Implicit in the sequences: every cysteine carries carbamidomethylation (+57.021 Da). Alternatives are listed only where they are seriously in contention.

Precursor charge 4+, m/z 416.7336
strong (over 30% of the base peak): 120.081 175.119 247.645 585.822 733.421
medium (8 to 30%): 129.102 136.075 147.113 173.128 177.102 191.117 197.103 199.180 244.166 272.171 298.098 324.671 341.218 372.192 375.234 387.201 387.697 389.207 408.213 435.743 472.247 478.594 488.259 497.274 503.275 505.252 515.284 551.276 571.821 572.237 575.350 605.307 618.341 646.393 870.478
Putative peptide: GRQYLLRPGEYRR, 0.90
Modifications: none
Elemental formula: C73H118N26O19
Monoisotopic mass: 1662.9067 Da
Error: -0.8 ppm
Explained intensity: 39%
Backbone bonds with an ion: 5 of 12
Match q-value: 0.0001
Measured neutral mass: 1662.905 Da
Order not fixed by the main ion series: G1-Y4, L6-R7, P8-E10, Y11-R12
Peak identities: 247.645 y3++ | 585.822 b10++ | 175.119 y1 | 136.075 Imm-Y | 571.821 y9-NH3++ | 515.284 y8-NH3++ | 389.207 y6++ | 505.252 b4 | 197.103 b2-NH3 | 497.274 b12+++ | 618.341 b5
Likely co-fragmented peptide: FACHSASLTVR (3+, m/z 416.88): 375.234 y3 | 575.350 y5 | 646.393 y6 | 733.421 y7 | 870.478 y8

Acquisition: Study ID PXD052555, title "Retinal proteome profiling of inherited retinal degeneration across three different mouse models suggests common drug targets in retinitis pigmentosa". The origin of the sample is Mus musculus. Frozen retinas ground in liquid nitrogen, lysed in SDC buffer, reduced with TCEP, alkylated with chloroacetamide, digested with Lys-C and trypsin, desalted on C18; label-free DDA LC-MS/MS on Q Exactive, MaxQuant/MaxLFQ quantification. The sample: material: retina; genotype: Pde6b rd10 homozygous; health: retinitis pigmentosa model; time: postnatal day 38; setting: dark rearing to postnatal day 28, then cyclic light rearing for 9 days; sex: female. The digestion used trypsin. Data were collected with HCD fragmentation on Q Exactive.